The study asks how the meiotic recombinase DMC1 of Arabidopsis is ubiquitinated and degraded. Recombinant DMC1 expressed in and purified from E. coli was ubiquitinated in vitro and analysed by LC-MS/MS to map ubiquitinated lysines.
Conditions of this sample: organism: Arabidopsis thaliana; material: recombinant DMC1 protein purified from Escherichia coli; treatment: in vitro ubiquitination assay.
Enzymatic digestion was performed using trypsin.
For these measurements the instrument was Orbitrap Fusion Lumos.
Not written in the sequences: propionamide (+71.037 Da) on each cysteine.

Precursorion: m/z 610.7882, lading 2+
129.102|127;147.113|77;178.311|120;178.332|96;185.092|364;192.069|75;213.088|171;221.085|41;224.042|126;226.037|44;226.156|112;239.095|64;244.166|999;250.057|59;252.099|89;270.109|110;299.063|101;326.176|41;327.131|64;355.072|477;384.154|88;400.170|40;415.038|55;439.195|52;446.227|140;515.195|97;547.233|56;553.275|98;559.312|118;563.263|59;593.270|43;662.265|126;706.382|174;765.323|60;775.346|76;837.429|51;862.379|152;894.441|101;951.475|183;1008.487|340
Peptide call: DPGGGMFISDPK - 99%
Mods: none
Formula: C53H81N13O18S
Precursor error: +6.2 ppm
Explained intensity: 72%
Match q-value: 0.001
Measured neutral mass: 1219.562 Da
Order taken from the database: none
Annotation:
| m/z | ion |
|---|---|
| 129.102 | y(1)-H2O |
| 147.113 | y(1) |
| 185.092 | a(2) |
| 213.088 | b(2) |
| 226.156 | y(2)-H2O |
| 244.166 | y(2) |
| 252.099 | b(3)-H2O |
| 270.109 | b(3) |
| 327.131 | b(4) |
| 384.154 | b(5) |
| 400.170 | int PGGGM |
| 446.227 | y(4) |
| 515.195 | b(6) |
| 547.233 | int PGGGMF |
| 553.275 | y(11)^2+ |
| 559.312 | y(5) |
| 662.265 | b(7) |
| 706.382 | y(6) |
| 775.346 | b(8) |
| 837.429 | y(7) |
| 862.379 | b(9) |
| 894.441 | y(8) |
| 951.475 | y(9) |
| 1008.487 | y(10) |